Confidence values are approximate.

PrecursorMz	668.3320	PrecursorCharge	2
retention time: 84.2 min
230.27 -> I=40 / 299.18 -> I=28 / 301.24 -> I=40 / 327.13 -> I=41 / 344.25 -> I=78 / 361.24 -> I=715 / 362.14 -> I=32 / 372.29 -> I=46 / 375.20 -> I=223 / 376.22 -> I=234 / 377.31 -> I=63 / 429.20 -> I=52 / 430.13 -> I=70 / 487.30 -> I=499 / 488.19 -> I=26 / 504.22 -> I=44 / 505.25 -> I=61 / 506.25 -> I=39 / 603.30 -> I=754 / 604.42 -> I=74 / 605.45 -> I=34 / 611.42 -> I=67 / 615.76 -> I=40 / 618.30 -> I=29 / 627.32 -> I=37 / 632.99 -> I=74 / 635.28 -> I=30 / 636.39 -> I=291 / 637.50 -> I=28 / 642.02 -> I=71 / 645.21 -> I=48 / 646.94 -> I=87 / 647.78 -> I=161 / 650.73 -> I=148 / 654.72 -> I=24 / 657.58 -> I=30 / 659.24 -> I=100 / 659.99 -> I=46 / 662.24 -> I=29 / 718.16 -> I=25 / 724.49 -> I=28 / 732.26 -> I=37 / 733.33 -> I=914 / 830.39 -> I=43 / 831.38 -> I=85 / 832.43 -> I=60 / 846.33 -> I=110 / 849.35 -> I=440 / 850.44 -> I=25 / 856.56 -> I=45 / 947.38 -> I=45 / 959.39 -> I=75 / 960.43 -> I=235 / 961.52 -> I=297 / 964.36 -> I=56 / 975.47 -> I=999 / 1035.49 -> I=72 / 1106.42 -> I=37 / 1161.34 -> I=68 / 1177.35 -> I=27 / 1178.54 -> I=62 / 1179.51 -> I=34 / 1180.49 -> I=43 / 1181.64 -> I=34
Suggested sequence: [+229.1629]-AADMDLEWR, probability 99%
PTMs: a TMT 6/10/11-plex tag on the N-terminus
Formula: C55[13C]4H91N14[15N]O18S
Share of listed intensity explained: 60%
Bonds covered: 7 of 8
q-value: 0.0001
From protein: Plexin-A4 (Plxna4, Q80UG2)
Location: 1547-1555
Organism: Mus musculus
Residues whose order the peaks leave open: W8-R9
What each peak is: 361.24 (y2+), 603.30 (y4+), 849.35 (y6+), 964.36 (y7+), 1035.49 (y8+), 301.24 (b1+), 372.29 (b2+), 487.30 (b3+), 618.30 (b4+), 733.33 (b5+), 846.33 (b6+), 975.47 (b7+), 831.38 (y6-H2O+), 659.24 (precursor-H2O++), 362.14 (y2+ iso1), 488.19 (b3+ iso1), 604.42 (y4+ iso1), 850.44 (y6+ iso1)

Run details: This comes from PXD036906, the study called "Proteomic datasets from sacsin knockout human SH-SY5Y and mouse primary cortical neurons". The sample was sourced from Mus musculus. Protease for the digest: trypsin. Dissociation method: CID. Fragment m/z values are accurate only to about 0.5.